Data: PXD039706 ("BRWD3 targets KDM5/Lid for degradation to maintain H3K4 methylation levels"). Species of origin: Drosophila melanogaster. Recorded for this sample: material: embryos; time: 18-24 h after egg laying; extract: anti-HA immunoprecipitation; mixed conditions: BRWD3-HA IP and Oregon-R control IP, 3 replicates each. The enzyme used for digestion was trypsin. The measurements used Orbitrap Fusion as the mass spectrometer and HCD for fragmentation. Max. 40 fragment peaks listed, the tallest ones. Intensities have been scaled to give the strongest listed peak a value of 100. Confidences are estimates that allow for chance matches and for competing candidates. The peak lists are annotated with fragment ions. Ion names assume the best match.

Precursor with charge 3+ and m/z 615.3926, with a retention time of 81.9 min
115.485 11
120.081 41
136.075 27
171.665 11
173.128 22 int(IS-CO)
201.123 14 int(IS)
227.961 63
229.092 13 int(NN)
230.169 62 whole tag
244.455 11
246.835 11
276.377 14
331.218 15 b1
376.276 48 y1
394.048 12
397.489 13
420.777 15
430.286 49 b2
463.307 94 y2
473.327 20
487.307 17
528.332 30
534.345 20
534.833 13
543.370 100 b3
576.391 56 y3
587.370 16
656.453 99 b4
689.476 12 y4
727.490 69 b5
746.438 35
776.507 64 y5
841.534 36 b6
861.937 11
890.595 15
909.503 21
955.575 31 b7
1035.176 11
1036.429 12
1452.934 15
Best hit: (+229.16)-TVLLANNISLLSK(+229.16) (confidence 99%)
Mods: a TMT 6/10/11-plex tag on the N-terminus and a TMT 6/10/11-plex tag on K13
Molecular formula: C78[13C]8H152N18[15N]2O23
Mass error: +0.6 ppm
Explained intensity: 63%
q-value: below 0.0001
Protein: DNA replication licensing factor Mcm3 (Mcm3, Q9XYU1)
Protein positions: 255-267
Species: Drosophila melanogaster
Observed mass: 1843.156 Da
Order not fixed by the main ion series: none